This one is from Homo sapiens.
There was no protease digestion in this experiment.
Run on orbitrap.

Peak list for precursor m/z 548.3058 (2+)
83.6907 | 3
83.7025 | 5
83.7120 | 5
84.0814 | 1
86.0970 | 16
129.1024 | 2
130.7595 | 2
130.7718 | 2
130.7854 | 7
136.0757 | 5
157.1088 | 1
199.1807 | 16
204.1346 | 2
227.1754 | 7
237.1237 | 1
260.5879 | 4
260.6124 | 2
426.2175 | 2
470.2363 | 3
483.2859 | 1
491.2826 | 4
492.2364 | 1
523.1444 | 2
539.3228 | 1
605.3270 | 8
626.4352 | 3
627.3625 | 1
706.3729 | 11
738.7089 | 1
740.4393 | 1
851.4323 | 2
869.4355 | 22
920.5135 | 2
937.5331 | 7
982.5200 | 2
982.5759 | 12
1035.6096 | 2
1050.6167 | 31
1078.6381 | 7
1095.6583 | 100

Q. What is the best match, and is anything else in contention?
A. ILYTGSTGVGK (confidence 99%)

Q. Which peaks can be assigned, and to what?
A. immonium K-NH3 = 84.08; immonium L/I = 86.10; y1-H2O = 129.10; immonium Y = 136.08; a2 = 199.18; y2 = 204.13; b2 = 227.18; y9-H2O(2+) = 426.22; b4 = 491.28; y7 = 605.33; y8 = 706.37; y9-H2O = 851.43; y9 = 869.44; y10 = 982.52

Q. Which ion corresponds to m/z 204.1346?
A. m/z 204.1346 represents y2, namely the last 2 residues (GK), charge 1+.